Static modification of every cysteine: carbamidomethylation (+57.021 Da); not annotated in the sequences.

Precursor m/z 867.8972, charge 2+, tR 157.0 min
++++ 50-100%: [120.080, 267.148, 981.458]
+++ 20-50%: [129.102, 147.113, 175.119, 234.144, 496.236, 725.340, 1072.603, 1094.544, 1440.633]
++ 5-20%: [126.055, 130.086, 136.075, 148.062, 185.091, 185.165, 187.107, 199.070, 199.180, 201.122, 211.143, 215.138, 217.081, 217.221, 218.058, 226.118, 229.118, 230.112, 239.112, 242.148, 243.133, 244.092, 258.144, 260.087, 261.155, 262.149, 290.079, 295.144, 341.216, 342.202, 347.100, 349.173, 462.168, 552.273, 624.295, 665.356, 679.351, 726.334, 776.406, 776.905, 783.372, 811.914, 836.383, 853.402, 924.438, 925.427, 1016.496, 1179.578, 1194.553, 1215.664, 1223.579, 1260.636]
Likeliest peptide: FFGCELGAQTQFDSK [almost certain, 99%]
Mods: only the fixed ones
Formula: C77H111N19O25S
Calculated mass: 1733.7719 Da
Precursor mass error: +4.6 ppm
Explained intensity: 55%
Backbone bonds with an ion: 12 of 14
Taxon: Danio rerio
Neutral mass: 1733.780 Da
Fragment ions:
147.113	y1
234.144	y2
349.173	y3
496.236	y4
624.295	y5
725.340	y6
853.402	y7
924.438	y8
981.458	y9
1094.544	y10
1223.579	y11
1440.633	y13
295.144	b2
129.102	y1-18
130.086	y1-17
836.383	y7-17
267.148	a2
215.138	int(EL-28)
218.058	int(GC)
230.112	int(QT)
242.148	int(LGA)
243.133	int(EL)
290.079	int(CE)
347.100	int(GCE)
120.080	immonium F

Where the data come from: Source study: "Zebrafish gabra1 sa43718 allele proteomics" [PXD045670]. This one is from Danio rerio. Peptides were generated by digestion with trypsin. Acquired on Q Exactive.